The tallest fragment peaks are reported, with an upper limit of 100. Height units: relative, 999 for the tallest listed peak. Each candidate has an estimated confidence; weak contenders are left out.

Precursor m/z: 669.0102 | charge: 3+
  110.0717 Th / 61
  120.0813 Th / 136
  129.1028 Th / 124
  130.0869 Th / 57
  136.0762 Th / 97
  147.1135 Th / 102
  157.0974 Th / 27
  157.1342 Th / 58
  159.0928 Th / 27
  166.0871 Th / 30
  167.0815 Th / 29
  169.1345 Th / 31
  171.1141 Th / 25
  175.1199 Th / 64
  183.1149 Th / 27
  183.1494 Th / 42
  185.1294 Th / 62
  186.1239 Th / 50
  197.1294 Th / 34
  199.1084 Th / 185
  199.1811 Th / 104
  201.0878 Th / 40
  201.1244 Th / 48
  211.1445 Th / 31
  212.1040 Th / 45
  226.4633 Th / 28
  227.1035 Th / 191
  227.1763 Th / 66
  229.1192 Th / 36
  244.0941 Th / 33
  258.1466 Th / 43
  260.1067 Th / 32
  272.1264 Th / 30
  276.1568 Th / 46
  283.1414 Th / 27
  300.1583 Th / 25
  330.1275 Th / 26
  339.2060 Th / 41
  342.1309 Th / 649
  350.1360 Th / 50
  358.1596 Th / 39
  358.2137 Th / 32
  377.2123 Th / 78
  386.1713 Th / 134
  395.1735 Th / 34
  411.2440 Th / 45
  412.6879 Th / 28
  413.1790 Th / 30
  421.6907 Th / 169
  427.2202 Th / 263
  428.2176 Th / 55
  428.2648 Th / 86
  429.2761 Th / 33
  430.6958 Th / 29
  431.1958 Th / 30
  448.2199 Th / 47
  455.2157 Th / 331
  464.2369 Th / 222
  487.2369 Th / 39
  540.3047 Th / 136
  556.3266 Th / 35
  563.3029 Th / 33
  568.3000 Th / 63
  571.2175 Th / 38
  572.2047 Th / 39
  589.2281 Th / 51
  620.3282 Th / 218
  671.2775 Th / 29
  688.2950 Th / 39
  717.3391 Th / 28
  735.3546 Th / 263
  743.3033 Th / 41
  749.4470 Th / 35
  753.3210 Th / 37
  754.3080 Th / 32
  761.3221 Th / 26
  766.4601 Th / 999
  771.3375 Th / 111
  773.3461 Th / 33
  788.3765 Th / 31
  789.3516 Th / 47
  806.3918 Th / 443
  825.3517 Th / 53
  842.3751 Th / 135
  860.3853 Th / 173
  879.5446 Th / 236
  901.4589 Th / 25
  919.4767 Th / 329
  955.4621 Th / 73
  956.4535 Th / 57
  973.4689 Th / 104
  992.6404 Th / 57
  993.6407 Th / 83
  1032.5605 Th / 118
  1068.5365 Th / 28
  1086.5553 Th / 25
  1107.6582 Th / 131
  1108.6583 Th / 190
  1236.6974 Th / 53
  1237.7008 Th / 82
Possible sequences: no confident match

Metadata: The protease used was trypsin. The method of fragmentation was HCD.